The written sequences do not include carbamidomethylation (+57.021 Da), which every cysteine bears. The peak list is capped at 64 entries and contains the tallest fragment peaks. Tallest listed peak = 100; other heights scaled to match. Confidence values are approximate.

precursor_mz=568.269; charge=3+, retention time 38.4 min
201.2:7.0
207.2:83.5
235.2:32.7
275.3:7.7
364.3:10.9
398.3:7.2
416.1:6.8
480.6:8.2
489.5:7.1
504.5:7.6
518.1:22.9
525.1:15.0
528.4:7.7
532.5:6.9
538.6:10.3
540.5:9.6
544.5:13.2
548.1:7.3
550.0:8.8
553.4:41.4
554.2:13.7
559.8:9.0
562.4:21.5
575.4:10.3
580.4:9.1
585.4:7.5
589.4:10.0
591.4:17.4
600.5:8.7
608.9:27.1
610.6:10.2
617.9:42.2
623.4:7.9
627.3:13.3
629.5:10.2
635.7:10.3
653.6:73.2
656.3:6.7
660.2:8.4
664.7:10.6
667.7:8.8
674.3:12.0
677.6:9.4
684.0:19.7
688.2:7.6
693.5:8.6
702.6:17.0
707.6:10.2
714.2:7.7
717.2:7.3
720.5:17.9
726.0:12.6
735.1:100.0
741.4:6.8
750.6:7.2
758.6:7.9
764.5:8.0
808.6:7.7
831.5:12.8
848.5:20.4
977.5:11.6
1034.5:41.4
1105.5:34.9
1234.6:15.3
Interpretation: SFYAEAGEQESTKGAK
Probability correct: 99%
Calculated monoisotopic mass: 1701.7846 Da | Intensity explained: 65% | Backbone bonds with an ion: 12 of 15 | Protein: Bcl-2-associated transcription factor 1 isoform X1 (BCLAF1, A0A6J0SJ55) | Protein positions: 318-333 | Taxon: Pogona vitticeps | Measured neutral mass: 1701.785 Da
Peak identities: [(201.2, "y2-NH3"), (207.2, "a2"), (235.2, "b2"), (275.3, "y3"), (398.3, "b3"), (489.5, "y9^2"), (504.5, "y5"), (518.1, "y10^2"), (544.5, "y11-H2O^2"), (553.4, "y11^2"), (562.4, "precursor-H2O^3"), (591.4, "y6"), (600.5, "b11^2"), (608.9, "y12-H2O^2"), (617.9, "y12^2"), (653.6, "y13^2"), (720.5, "y7"), (726.0, "y14-H2O^2"), (735.1, "y14^2"), (808.6, "y15^2"), (831.5, "y8-NH3"), (848.5, "y8"), (977.5, "y9"), (1034.5, "y10"), (1105.5, "y11"), (1234.6, "y12")]

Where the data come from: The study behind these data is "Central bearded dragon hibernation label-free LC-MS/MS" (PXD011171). The origin of the sample is Pogona vitticeps. Peptides were generated by digestion with trypsin. Data were collected on Orbitrap Fusion Lumos. The fragment scans are low resolution (about ±0.5 m/z).